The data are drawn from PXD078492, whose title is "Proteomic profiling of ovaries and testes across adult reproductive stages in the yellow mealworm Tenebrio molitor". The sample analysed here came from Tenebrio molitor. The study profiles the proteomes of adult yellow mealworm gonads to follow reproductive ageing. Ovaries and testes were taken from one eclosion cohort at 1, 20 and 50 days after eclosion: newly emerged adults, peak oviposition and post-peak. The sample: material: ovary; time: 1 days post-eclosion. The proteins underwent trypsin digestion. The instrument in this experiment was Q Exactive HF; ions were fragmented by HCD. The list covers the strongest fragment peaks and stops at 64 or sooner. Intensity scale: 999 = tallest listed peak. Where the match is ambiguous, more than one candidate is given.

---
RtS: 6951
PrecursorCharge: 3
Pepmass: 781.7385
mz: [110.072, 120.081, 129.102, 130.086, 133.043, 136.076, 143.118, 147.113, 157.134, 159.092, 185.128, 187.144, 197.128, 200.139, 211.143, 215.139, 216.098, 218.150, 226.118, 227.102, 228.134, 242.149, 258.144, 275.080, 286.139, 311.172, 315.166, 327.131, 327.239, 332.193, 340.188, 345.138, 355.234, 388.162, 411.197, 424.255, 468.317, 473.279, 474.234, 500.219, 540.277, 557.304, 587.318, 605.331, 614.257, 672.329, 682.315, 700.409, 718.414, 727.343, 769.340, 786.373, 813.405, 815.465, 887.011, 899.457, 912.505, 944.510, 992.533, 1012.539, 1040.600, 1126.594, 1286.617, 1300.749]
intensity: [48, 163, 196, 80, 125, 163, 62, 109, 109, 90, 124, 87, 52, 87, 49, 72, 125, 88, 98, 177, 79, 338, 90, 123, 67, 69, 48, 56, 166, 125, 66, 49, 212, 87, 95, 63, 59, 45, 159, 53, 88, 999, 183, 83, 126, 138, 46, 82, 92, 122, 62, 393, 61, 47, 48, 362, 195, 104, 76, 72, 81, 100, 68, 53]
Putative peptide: IAGLLSYPEIC[Carbamidomethyl]NLLNDPQNAK - 99%
Elemental formula: C103H167N27O33S
Theoretical neutral mass: 2342.1940 Da
Precursor mass error: -0.2 ppm
Explained intensity: 74%
Bond coverage: 17 of 20
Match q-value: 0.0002
Protein: GH18 domain-containing protein (GEV33_010561, A0A8J6HD61)
Residues: 779-799
Measured neutral mass: 2342.194 Da
Stretches of unproven order: I1-A2, S6-Y7, P17-Q18
Assignments: 147.113 (y1); 218.150 (y2); 332.193 (y3); 557.304 (y5); 672.329 (y6); 786.373 (y7); 899.457 (y8); 1012.539 (y9); 1126.594 (y10); 1286.617 (y11); 813.405 (y14(2+)); 185.128 (b2); 242.149 (b3); 355.234 (b4); 468.317 (b5); 718.414 (b7); 815.465 (b8); 944.510 (b9); 129.102 (y1-H2O); 130.086 (y1-NH3); 200.139 (y2-H2O); 315.166 (y3-NH3); 540.277 (y5-NH3); 769.340 (y7-NH3); 700.409 (b7-H2O); 157.134 (a2); 327.239 (a4); 226.118 (internal PQ); 227.102 (internal PE); 228.134 (internal NL); 275.080 (internal C[Carbamidomethyl]N); 327.131 (internal NDP); 340.188 (internal PEI); 388.162 (internal IC[Carbamidomethyl]N); 411.197 (internal PQNA); 500.219 (internal PEIC[Carbamidomethyl]); 614.257 (internal PEIC[Carbamidomethyl]N); 727.343 (internal PEIC[Carbamidomethyl]NL); 133.043 (imm. C(cam)); 136.076 (imm. Y)